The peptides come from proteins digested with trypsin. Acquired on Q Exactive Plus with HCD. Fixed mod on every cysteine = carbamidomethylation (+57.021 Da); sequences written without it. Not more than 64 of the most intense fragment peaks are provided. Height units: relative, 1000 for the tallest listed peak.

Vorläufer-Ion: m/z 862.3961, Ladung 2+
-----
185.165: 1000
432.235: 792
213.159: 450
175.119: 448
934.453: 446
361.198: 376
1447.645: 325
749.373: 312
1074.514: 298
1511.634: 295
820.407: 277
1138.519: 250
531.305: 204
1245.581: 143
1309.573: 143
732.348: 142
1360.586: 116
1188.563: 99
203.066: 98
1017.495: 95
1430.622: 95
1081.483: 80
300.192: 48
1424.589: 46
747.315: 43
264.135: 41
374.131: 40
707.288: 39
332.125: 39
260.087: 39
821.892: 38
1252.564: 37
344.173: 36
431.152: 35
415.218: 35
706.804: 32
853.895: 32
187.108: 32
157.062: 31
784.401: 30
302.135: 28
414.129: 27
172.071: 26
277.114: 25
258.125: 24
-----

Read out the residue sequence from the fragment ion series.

Neutral precursor mass: 1722.778 Da, from m/z 862.3961 at charge 2+.

Stepping through the y ions from the C-terminus, beginning from water plus a proton (19.018):
y1 175.119: +156.101 = R
y2 361.198: +186.079 = W
y3 432.235: +71.037 = A
y4 531.305: +99.070 = V
y(n) 749.373: +218.068 = a gap that fits A + M(+15.99), or M + S (order open)
y(n) 820.407: +71.034 = A
y(n) 934.453: +114.046 = N
y(n) 1081.483: +147.030 = M(+15.99)
y(n) 1138.519: +57.036 = G
y(n) 1252.564: +114.045 = N
y(n) 1309.573: +57.009 = G
y(n) 1424.589: +115.016 = D
y(n) 1511.634: +87.045 = S
From the last y ion to the intact peptide (MH+): 212.15 = a gap that fits L/I + V (order open)

The b series goes from the N-terminus, and its starting value is a proton (1.007):
b2 213.159: +212.152 = a gap that fits L/I + V (order open)
b3 300.192: +87.033 = S
b4 415.218: +115.026 = D

That gives [gap 212.152]SDGNGM[Oxidation]NA[gap 218.068]VAWR; these steps do not settle the rest.

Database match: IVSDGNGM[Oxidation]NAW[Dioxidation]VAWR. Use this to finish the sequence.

212.152 Da is IV, whose residues add up to 212.152.
218.068 Da is W[Dioxidation], whose residues add up to 218.069.
The peptide's calculated mass is 1722.778 Da.

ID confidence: 0.90
Annotation: 172.071 internal GN | 175.119 y(1) | 185.165 a(2) | 187.108 internal VS | 203.066 internal SD | 213.159 b(2) | 258.125 internal AW | 260.087 internal SDG | 300.192 b(3) | 302.135 internal VSD | 344.173 y(2)-NH3 | 361.198 y(2) | 374.131 internal SDGN | 415.218 b(4) | 432.235 y(3) | 531.305 y(4) | 732.348 y(5)-NH3 | 747.315 y(13)-H2O++ | 749.373 y(5) | 820.407 y(6) | 934.453 y(7) | 1017.495 y(8)-CH4SO | 1074.514 y(9)-CH4SO | 1081.483 y(8) | 1138.519 y(9) | 1245.581 y(11)-CH4SO | 1252.564 y(10) | 1309.573 y(11) | 1424.589 y(12) | 1511.634 y(13)